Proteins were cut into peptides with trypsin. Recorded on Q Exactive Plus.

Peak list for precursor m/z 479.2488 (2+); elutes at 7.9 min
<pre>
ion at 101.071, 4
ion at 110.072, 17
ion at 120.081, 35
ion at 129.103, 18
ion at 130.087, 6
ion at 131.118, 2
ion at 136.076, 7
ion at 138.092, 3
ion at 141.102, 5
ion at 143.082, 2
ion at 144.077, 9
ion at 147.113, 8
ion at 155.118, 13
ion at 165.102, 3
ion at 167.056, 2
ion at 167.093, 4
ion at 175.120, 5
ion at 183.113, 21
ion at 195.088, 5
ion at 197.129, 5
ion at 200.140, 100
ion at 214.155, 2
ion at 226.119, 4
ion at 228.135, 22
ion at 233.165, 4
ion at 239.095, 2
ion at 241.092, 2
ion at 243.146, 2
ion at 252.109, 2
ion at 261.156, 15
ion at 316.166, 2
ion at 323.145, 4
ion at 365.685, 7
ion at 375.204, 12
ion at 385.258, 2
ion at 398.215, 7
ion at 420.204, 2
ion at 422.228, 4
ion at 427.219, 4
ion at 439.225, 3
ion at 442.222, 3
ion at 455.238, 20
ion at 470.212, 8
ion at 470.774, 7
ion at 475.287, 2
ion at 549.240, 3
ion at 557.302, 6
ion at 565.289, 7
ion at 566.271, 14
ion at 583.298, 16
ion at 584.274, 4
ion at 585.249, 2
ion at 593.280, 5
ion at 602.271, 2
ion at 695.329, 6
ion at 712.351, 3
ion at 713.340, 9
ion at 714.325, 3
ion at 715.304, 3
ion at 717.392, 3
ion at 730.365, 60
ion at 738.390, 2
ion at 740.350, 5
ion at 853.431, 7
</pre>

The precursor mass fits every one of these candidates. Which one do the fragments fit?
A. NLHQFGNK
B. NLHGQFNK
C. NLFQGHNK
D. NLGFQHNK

C fits best.

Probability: 99%
Interpreted peaks: 147.11: y1 | 261.16: y2 | 398.22: y3 | 455.24: y4 | 583.30: y5 | 730.37: y6 | 365.69: y6^2+ | 422.23: y7^2+ | 228.14: b2 | 375.20: b3 | 129.10: y1-H2O | 130.09: y1-NH3 | 243.15: y2-H2O | 566.27: y5-NH3 | 713.34: y6-NH3 | 200.14: a2 | 167.09: int GH-CO | 195.09: int GH | 252.11: int HN | 323.15: int QGH | 470.21: int FQGH | 101.07: imm. Q | 110.07: imm. H | 120.08: imm. F